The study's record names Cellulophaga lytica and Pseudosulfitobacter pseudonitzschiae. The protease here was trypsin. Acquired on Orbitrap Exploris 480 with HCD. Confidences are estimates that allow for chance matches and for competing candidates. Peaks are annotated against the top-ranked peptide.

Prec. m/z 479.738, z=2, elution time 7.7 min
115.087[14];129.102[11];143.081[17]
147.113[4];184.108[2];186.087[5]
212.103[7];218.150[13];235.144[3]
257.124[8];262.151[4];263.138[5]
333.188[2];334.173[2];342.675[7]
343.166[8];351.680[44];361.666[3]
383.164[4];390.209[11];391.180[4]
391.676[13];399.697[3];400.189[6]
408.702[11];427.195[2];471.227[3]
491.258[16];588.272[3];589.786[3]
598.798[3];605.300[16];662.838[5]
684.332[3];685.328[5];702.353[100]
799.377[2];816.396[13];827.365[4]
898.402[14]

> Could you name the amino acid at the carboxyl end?
R (arginine).

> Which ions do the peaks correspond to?
- 115.087: a2
- 143.081: b2
- 184.108: int(NP-CO)
- 186.087: int(AN)
- 212.103: int(NP)
- 257.124: b3
- 262.151: y2
- 333.188: y3
- 342.675: y7-H2O^2+
- 343.166: y7-NH3^2+
- 351.680: y7^2+
- 390.209: y4
- 399.697: y8-H2O^2+
- 400.189: y8-NH3^2+
- 408.702: y8^2+
- 427.195: int(NPNT)
- 471.227: parent-NH3^2+
- 491.258: y5
- 588.272: y6-NH3
- 605.300: y6
- 685.328: y7-NH3
- 702.353: y7
- 799.377: y8-NH3
- 816.396: y8

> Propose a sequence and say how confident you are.
1. AANPNTGASR (almost certain)

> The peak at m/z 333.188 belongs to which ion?
The signal at m/z 333.188 is annotated y3: the last 3 residues (ASR), charge 1+.

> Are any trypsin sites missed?
Zero.

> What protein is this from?
Dipeptidyl-peptidase IV (Celly_3275, F0RF75, Cellulophaga lytica), residues 275 to 284.